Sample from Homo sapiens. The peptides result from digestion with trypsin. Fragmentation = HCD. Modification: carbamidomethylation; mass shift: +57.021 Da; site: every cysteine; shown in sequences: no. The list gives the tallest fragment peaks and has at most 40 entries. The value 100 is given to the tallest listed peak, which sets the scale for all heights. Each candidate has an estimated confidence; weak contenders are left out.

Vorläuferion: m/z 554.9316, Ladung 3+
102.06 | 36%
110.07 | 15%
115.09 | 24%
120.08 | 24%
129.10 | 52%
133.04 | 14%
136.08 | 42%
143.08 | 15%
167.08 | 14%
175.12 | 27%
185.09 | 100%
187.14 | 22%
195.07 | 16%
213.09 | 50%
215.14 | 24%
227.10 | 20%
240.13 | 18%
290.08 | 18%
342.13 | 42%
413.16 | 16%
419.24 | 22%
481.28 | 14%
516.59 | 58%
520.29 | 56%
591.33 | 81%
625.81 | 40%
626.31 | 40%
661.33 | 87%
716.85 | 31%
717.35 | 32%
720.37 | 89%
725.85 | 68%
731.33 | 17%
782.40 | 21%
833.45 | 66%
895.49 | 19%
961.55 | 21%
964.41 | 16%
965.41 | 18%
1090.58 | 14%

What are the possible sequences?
{"DPEACEKLEATMLR": "99%"}

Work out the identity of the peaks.
102.06	Imm-E
133.04	Imm-C(cam)
175.12	y1
185.09	a2
195.07	b2-H2O
213.09	b2
227.10	internal-PE
290.08	internal-CE
342.13	b3
413.16	b4
419.24	y3
481.28	y8(2+)
516.59	y13(3+)
520.29	y4
591.33	y5
625.81	y10(2+)
626.31	y10(2+) isotope
661.33	y11(2+)
716.85	y12-H2O(2+)
717.35	y12-H2O(2+) isotope
720.37	y6
725.85	y12(2+)
833.45	y7
961.55	y8
1090.58	y9